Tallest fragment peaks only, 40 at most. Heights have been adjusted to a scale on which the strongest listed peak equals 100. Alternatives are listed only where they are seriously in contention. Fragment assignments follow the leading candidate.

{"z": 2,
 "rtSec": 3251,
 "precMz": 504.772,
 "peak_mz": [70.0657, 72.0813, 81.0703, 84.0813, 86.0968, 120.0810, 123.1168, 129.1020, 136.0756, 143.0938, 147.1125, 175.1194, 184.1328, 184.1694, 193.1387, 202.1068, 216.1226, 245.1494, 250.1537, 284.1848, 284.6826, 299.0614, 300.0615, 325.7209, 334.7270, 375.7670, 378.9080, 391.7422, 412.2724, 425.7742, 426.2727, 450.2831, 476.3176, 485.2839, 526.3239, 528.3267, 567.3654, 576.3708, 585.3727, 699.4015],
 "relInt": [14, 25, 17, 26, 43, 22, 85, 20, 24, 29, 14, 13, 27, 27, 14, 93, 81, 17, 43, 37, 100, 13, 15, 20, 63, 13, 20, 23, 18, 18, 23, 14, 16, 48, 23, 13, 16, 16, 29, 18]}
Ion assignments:
imm V	72.0813
imm K-NH3	84.0813
imm L/I	86.0968
y1-H2O	129.1020
imm Y	136.0756
y1	147.1125
First choice: DGVYSVIQK - 60%

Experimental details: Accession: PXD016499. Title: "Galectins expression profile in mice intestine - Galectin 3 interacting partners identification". Sample source (organism): Mus musculus. Sample details: strain: C57BL/6; material: jejunum enterocytes. The proteins were cleaved with trypsin. MS2 fragmentation method: HCD.